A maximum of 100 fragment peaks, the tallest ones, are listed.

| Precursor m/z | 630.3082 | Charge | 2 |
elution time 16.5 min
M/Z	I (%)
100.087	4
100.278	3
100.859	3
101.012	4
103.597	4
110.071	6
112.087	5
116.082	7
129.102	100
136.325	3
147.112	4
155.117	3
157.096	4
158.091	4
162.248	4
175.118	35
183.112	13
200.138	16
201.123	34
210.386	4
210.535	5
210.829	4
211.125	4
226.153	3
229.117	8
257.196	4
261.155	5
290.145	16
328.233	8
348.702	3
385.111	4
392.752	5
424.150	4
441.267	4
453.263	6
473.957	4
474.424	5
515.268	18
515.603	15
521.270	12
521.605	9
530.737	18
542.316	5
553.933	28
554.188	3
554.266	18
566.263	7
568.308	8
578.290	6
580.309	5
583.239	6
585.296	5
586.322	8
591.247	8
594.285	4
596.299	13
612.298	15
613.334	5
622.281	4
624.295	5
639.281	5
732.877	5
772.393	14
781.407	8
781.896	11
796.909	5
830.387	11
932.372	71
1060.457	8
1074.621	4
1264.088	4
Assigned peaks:
y1	175.12
y2	290.15
y4	591.25
y7	932.37
y8	1060.46
y8(2+)	530.74
b2	200.14
b3	328.23
y1-NH3	158.09
b2-NH3	183.11
Imm-R-NH3	112.09
Peptide call: AKKPEDWDDR
ID confidence: 90%
Modified residues: none; Elemental formula: C54H82N16O19; Precursor mass error: +6.1 ppm; Cleavages seen: 5 of 9; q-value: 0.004; Neutral mass: 1258.602 Da

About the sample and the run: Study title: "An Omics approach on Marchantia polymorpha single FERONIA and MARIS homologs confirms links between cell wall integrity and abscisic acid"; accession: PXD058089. The sample was sourced from Marchantia polymorpha. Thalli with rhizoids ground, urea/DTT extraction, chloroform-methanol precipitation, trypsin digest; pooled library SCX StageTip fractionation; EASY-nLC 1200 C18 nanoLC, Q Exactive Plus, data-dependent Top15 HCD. Experimental condition: run type: fraction series; material: thallus with rhizoids; pooled conditions: Tak-1, Tak-2, Mpfer-1, Mpmri-1; extract: strong cation exchange fractionation; fraction: SCX fraction 8. The peptides result from digestion with trypsin. Run on Q Exactive Plus, fragmented with HCD.